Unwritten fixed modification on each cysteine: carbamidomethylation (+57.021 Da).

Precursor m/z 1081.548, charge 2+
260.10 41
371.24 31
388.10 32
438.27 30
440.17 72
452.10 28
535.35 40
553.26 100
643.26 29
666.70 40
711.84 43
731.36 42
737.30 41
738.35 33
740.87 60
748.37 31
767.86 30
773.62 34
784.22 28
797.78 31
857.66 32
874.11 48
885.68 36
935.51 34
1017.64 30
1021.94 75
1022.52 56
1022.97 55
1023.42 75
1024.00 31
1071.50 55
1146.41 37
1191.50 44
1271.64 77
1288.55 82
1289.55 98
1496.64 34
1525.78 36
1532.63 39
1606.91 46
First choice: DPQVLIAHPGMGNDSLEQLK
Estimated probability: 0.99
Competing matches: none close
Chemical formula: C93H152N26O31S
Calculated monoisotopic mass: 2161.0838 Da
Explained intensity: 26%
Backbone bonds with an ion: 9 of 19
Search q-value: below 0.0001
Protein match: Putative secreted protein (Tery_0706, Q118D4)
Location: 125-144
Precursor neutral mass: 2161.081 Da
Ion assignments:
m/z 260.10: y2
m/z 388.10: y3
m/z 440.17: b4
m/z 553.26: b5
m/z 737.30: b7
m/z 1191.50: y11
m/z 1288.55: y12
m/z 1496.64: y14
m/z 1532.63: b15

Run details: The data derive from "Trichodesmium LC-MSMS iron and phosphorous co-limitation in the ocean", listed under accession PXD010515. The sample derives from Trichodesmium erythraeum IMS101. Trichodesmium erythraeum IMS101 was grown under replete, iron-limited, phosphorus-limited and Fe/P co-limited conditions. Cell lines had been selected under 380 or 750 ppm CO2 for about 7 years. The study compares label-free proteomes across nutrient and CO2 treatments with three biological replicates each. The sample: strain: IMS101. Enzyme used for proteolysis: trypsin. Data acquired on Orbitrap Fusion. Fragments were measured at unit resolution, so match them within 0.5 m/z.